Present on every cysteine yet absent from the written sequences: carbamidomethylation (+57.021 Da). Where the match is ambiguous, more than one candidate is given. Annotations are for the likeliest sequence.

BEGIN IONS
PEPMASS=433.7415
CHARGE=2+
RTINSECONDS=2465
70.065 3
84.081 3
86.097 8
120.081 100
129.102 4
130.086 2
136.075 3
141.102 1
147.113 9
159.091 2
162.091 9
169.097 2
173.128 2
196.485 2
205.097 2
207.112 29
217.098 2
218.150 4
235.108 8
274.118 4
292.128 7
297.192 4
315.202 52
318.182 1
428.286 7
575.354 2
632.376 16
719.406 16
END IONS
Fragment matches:
147.113,y1
218.150,y2
315.202,y3
428.286,y4
575.354,y5
632.376,y6
719.406,y7
235.108,b2
292.128,b3
129.102,y1-H2O
130.086,y1-NH3
297.192,y3-H2O
217.098,b2-H2O
274.118,b3-H2O
207.112,a2
141.102,PA-CO internal
169.097,PA internal
205.097,GF internal
318.182,GFL internal
70.065,Imm-P
84.081,Imm-K-NH3
86.097,Imm-L/I
120.081,Imm-F
Proposed peptide: FSGFLPAK
Conf.: 0.99
Other contenders: none close
Molecular formula: C43H63N9O10
Theoretical neutral mass: 865.4698 Da
Precursor error: -1.5 ppm
Matched intensity: 94%
Source protein: Extracellular serine-rich protein (SMACR_07157, A0A8S8ZQM1)
Residues: 83-90
Organism: Sordaria macrospora
Peptide ends: one end was not made by the enzyme

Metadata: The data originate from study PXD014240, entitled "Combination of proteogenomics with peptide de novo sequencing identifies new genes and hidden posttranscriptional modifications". This sample is of Sordaria macrospora origin. Conditions of this sample: strain: R19027 (wild type); genotype: wild type; genome: PRJNA391581; material: mycelium; time: 7 days; medium: BMM liquid medium; method: trypsin digestion, pH 8. Cleavage enzyme: trypsin.